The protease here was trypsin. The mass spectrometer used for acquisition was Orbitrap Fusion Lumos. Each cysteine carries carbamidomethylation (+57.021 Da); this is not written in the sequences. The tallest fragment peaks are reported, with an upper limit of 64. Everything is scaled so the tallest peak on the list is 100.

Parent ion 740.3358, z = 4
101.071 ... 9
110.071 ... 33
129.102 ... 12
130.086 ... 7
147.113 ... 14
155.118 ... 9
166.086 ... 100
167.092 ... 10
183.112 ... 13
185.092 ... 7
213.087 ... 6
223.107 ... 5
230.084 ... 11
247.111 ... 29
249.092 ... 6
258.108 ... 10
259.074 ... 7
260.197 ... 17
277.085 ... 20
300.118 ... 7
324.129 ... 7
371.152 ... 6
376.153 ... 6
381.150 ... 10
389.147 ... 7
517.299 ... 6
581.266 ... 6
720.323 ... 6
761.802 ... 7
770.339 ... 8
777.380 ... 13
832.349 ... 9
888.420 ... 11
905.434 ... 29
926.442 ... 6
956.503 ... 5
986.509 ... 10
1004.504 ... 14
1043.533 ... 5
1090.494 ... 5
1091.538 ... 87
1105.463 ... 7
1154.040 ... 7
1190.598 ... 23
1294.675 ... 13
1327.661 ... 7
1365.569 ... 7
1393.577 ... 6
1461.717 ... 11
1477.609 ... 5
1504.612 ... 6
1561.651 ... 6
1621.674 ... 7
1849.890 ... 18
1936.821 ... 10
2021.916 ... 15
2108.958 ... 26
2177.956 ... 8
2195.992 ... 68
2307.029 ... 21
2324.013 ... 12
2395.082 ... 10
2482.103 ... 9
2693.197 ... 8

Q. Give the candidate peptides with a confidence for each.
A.
1) VM(ox)ETSAQSSGDHQEQHVSVQEMQELK, 0.99

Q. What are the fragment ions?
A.
101.071  imm Q
110.071  imm H
129.102  y1-H2O
130.086  y1-NH3
147.113  y1
183.112  b2-CH4SO
247.111  b2
258.108  int. QE
259.074  int. M(ox)E-H2O
260.197  y2
277.085  int. M(ox)E
376.153  b3
381.150  int. DHQ
389.147  int. QEM
517.299  y4
777.380  y6
832.349  b8-H2O
888.420  y7-NH3
905.434  y7
986.509  y8-H2O
1004.504  y8
1091.538  y9
1190.598  y10
1327.661  y11
1849.890  y15
1936.821  b18-H2O
2021.916  y17
2108.958  y18
2177.956  y19-H2O
2195.992  y19
2307.029  y20-NH3
2324.013  y20
2395.082  y21
2482.103  y22

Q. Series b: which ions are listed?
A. b2 and b3.